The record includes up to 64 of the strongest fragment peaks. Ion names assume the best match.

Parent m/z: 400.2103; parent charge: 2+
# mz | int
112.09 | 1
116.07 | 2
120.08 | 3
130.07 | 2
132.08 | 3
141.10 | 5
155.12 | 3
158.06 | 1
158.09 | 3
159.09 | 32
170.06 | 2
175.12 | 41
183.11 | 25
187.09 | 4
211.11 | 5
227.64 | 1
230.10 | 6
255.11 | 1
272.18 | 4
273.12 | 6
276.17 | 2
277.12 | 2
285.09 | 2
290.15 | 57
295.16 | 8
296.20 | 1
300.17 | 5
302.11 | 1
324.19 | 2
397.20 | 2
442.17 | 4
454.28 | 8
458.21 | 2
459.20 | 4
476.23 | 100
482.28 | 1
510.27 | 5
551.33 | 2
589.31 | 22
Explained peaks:
m/z 175.12: y1 +R
m/z 290.15: y2 +D
m/z 476.23: y3 +W
m/z 589.31: y4 +L
m/z 295.16: y4²⁺
m/z 211.11: b2 +[Gln->pyro-Glu]-QV
m/z 324.19: b3 +L
m/z 510.27: b4 +W
m/z 158.09: y1-NH3
m/z 273.12: y2-NH3
m/z 458.21: y3-H2O
m/z 459.20: y3-NH3
m/z 183.11: a2
m/z 296.20: a3
m/z 482.28: a4
m/z 272.18: internal-LW-CO
m/z 300.17: internal-LW
m/z 302.11: internal-WD
m/z 112.09: immonium R-NH3
m/z 159.09: immonium W
Possible peptides: {"[Gln->pyro-Glu]-QVLWDR": "good"}
PTMs: cyclisation to pyroglutamate on the N-terminus
Matched intensity: 85%
Bond coverage: 4 of 5
Protein: Signal transducer and activator of transcription 1-alpha/beta (STAT1, P42224)
Organism: Homo sapiens
Neutral mass: 798.406 Da
Residues the ladder does not order: Q1-V2

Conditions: Species sampled: Homo sapiens. Proteolytic enzyme: trypsin. The peptide ions were fragmented by HCD.